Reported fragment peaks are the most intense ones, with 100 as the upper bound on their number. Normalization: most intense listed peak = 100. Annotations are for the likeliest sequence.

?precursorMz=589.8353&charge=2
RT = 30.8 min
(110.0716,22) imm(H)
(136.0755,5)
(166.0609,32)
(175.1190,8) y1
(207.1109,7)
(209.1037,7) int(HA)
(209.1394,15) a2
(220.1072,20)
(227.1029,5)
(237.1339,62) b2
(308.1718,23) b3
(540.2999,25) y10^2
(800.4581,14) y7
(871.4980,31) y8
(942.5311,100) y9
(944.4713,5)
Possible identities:
#1 VHAAEQAALIR [99%]
Molecular formula: C51H87N17O15; Calculated mass: 1177.6568 Da; Backbone bonds with an ion: 5 of 10; Measured neutral mass: 1177.656 Da; Order taken from the database: E5-I10

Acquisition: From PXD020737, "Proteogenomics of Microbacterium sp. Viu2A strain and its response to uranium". The sample was obtained from Microbacterium sp. The sample: strain: Viu2A. Digestion of the proteins employed trypsin. The instrument in this experiment was Q Exactive HF.